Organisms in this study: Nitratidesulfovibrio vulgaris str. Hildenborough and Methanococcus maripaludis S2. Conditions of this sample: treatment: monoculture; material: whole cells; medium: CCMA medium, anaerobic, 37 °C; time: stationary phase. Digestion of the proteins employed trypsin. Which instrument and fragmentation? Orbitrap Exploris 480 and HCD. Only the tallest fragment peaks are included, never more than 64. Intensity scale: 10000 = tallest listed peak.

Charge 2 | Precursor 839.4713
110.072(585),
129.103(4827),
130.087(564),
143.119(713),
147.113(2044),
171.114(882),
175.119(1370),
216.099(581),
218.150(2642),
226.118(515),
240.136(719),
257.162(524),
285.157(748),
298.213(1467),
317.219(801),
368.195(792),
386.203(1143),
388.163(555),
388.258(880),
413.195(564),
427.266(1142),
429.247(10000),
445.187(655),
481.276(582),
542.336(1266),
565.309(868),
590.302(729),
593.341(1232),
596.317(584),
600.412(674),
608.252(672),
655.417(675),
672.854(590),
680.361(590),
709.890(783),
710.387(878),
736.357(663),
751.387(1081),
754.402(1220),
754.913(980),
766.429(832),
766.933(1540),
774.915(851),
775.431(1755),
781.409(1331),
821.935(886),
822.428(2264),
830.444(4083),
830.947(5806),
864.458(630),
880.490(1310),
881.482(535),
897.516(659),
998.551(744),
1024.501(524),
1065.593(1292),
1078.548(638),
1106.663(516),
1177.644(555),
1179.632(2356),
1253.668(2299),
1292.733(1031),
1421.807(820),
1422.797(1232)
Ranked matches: {"GLNTLNGKVTYEAVAK": "possible, 45%", "GLNTINGKVTYEAVAK": "possible, 45%"}
Identified fragments for the leading candidate: y1-H2O 129.103; y1-NH3 130.087; a2 143.119; y1 147.113; b2 171.114; NT internal 216.099; y2 218.150; a3 257.162; b3 285.157; y3 317.219; b4-H2O 368.195; b4 386.203; y4 388.258; b5-H2O 481.276; b13-NH3(2+) 672.854; y6 680.361; y14(2+) 754.402; y7 781.409; parent-H2O(2+) 830.444; parent-NH3(2+) 830.947; y8 880.490; b9 897.516; b10 998.551; y10 1065.593; y11 1179.632; y12 1292.733